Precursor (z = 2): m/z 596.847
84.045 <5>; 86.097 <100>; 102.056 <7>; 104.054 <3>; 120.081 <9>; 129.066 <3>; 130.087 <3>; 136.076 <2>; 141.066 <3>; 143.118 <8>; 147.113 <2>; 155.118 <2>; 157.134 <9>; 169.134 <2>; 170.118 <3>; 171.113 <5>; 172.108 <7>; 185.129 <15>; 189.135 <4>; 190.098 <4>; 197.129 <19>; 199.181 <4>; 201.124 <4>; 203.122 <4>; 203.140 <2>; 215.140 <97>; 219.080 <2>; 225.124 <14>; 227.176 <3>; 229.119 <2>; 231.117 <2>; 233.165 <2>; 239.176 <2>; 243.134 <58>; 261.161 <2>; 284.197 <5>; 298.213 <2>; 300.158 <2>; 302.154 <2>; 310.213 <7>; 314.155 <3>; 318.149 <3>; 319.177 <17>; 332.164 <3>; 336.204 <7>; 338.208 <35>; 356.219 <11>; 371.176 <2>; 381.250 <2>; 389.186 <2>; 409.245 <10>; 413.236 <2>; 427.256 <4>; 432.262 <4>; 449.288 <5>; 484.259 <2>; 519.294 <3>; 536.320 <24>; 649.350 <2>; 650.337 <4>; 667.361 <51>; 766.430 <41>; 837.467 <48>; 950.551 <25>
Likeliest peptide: ELLAVMSLFR[Methyl], 90%
PTMs: methylation on R10
Bond coverage: 8 of 9
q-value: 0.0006
Protein's organism: Kuenenia stuttgartiensis
Stretches of unproven order: E1-L2
Identified fragments: 84.045 (imm E-H2O), 86.097 (imm L/I), 102.056 (a1), 104.054 (imm M), 120.081 (imm F), 143.118 (AV-CO internal), 157.134 (LA-CO internal), 171.113 (AV internal), 172.108 (y1-NH3), 185.129 (LA internal), 189.135 (y1), 199.181 (LL-CO internal), 201.124 (SL internal), 203.122 (VM-CO internal), 215.140 (a2), 219.080 (MS internal), 225.124 (b2-H2O), 227.176 (LL internal), 231.117 (VM internal), 233.165 (LF-CO internal), 243.134 (b2), 261.161 (LF internal), 284.197 (LAV internal), 298.213 (LLA internal), 302.154 (AVM internal), 314.155 (MSL-H2O internal), 318.149 (VMS internal), 319.177 (y2-NH3), 332.164 (MSL internal), 336.204 (y2), 338.208 (b3-H2O), 356.219 (b3), 389.186 (AVMS internal), 409.245 (b4-H2O), 427.256 (b4), 432.262 (y3-NH3), 449.288 (y3), 519.294 (y4-NH3), 536.320 (y4), 649.350 (y5-H2O), 650.337 (y5-NH3), 667.361 (y5), 766.430 (y6), 837.467 (y7), 950.551 (y8)

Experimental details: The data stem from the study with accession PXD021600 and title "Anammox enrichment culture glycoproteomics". Species in the dataset: Candidatus Kuenenia stuttgartensis and Candidatus Brocadia sapporoensis. The study characterises the surface-layer protein glycosylation of anammox bacteria, mainly Ca. Kuenenia stuttgartiensis, using a new untargeted glycoproteomics approach that bins glycan masses from high-resolution shotgun proteomics data. Enrichment culture biomass and a gel-isolated putative surface-layer protein of Ca. Brocadia sapporoensis were analysed. Bead-beating lysis, TCA precipitation, reduction/alkylation, trypsin digestion, HLB desalting, optional ZIC glycopeptide enrichment or in-gel digestion; nanoLC C18 on Q Exactive Plus, DDA top10 (MS2 17K or 140K resolution). Peptides were produced with trypsin as the protease. Ion dissociation was performed by HCD.